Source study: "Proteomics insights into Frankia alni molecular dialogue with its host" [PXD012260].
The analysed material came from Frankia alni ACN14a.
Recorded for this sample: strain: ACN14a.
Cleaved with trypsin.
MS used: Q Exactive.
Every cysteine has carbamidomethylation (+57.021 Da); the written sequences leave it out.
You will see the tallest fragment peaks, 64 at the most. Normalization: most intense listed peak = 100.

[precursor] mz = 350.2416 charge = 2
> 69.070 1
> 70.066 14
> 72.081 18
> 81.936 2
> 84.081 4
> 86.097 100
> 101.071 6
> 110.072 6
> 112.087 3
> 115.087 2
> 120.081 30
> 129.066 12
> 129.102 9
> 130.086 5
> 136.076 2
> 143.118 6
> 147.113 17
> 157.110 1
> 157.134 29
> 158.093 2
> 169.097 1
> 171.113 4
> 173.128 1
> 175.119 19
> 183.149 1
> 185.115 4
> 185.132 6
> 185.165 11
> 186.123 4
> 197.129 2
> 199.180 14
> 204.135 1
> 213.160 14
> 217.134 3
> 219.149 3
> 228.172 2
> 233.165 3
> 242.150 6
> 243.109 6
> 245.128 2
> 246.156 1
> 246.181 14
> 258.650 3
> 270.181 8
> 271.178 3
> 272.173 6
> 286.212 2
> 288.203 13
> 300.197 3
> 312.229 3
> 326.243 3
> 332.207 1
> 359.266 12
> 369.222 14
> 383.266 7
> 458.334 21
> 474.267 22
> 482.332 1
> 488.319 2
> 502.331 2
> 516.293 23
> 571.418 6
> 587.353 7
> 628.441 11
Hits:
  AGIVLVK | 99%
Formula: C33H62N8O8; Calculated mass: 698.4691 Da; Error: -0.6 ppm; Cleavages seen: 6 of 6; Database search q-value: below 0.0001
Peak assignments:
72.081	immonium V
84.081	immonium K-NH3
86.097	immonium L/I
101.071	a2+
129.066	b2+
129.102	y1-H2O+
130.086	y1-NH3+
143.118	internal-GI-CO
147.113	y1+
171.113	internal-GI
185.165	internal-IV-CO
213.160	internal-IV
228.172	y2-H2O+
242.150	b3+
246.181	y2+
270.181	internal-GIV
286.212	y5++
312.229	internal-VLV
326.243	internal-IVL
359.266	y3+
383.266	internal-GIVL
458.334	y4+
571.418	y5+
628.441	y6+